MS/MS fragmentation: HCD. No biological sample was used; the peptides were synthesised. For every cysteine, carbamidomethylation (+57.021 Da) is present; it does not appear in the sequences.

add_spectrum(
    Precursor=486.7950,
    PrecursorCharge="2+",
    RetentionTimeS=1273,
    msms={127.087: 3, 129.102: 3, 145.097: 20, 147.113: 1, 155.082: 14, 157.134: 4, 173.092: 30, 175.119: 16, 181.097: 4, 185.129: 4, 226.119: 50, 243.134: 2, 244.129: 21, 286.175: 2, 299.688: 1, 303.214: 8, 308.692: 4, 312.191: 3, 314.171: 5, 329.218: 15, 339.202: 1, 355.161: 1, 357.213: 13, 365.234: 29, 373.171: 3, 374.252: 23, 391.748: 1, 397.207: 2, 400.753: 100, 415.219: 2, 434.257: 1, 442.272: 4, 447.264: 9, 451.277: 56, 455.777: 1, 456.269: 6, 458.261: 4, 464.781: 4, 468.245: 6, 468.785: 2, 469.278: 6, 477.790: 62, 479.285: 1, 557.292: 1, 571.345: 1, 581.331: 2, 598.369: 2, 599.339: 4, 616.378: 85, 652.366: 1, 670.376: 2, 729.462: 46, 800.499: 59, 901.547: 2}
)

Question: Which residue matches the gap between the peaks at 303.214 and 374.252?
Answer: Gap: 71.038 | Match: alanine (A) | Residue mass: 71.037

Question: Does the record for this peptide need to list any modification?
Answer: Modifications to report: none.

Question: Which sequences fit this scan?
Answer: ATALEIAKR, 99%

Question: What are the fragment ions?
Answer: y1 at 175.119, y2 at 303.214, y3 at 374.252, y5 at 616.378, y5++ at 308.692, y6 at 729.462, y6++ at 365.234, y7 at 800.499, y7++ at 400.753, y8 at 901.547, y8++ at 451.277, b2 at 173.092, b3 at 244.129, b4 at 357.213, b6 at 599.339, b7 at 670.376, y5-H2O at 598.369, y5-H2O++ at 299.688, y7-H2O++ at 391.748, y8-H2O++ at 442.272, b2-H2O at 155.082, b3-H2O at 226.119, b4-H2O at 339.202, b5-H2O at 468.245, b6-H2O at 581.331, b7-H2O at 652.366, a2 at 145.097, a4 at 329.218, a6 at 571.345, precursor-H2O++ at 477.790, internal AL-CO at 157.134, internal AL at 185.129, internal LE at 243.134, internal TAL at 286.175, internal ALE at 314.171, internal TALE at 415.219